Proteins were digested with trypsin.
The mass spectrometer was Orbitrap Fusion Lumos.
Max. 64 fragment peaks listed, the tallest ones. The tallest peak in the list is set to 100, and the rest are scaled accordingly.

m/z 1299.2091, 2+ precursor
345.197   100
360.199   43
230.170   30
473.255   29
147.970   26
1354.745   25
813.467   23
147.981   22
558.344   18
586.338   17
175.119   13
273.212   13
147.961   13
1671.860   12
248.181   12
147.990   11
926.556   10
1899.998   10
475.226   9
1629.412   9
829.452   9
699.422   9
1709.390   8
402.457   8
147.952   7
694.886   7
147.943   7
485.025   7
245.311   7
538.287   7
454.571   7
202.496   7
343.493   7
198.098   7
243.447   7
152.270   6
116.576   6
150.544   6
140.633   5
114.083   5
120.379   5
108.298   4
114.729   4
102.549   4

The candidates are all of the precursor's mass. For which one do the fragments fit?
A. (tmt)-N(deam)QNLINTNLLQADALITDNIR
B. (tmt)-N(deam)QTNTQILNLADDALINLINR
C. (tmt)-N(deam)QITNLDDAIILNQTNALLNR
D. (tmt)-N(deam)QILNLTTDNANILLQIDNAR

Candidate D: (tmt)-N(deam)QILNLTTDNANILLQIDNAR. Matched b and y ions: 4 for A, 4 for B, 4 for C and 12 for D.

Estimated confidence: confident, 98%
Ion assignments: y1 (175.119), y3 (360.199), y4 (475.226), y7 (829.452), y12 (1354.745), y15 (1671.860), b1 (345.197), b2 (473.255), b3 (586.338), b4 (699.422), b5 (813.467), b6 (926.556), a3 (558.344), intact tag (230.170)